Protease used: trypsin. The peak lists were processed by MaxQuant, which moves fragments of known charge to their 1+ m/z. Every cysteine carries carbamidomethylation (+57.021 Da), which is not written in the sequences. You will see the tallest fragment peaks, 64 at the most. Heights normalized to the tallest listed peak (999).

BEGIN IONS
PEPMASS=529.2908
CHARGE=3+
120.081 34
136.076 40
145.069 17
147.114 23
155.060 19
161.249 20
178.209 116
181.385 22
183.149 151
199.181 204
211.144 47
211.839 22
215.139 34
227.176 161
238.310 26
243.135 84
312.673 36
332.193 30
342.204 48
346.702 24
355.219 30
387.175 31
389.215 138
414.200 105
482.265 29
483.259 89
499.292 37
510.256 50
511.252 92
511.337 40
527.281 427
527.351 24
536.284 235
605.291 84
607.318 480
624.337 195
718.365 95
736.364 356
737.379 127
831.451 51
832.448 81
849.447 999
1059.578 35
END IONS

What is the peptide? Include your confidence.
ILDANPILEAFGNAK
Reliability: 0.99

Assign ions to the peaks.
147.114 (y1) | 332.193 (y3) | 389.215 (y4) | 536.284 (y5) | 607.318 (y6) | 736.364 (y7) | 849.447 (y8) | 1059.578 (y10) | 227.176 (b2) | 342.204 (b3) | 527.281 (b5) | 624.337 (b6) | 510.256 (b5-NH3) | 199.181 (a2) | 183.149 (int. PI-CO) | 211.144 (int. PI) | 215.139 (int. LE-CO) | 243.135 (int. LE) | 414.200 (int. LDAN) | 120.081 (F immonium)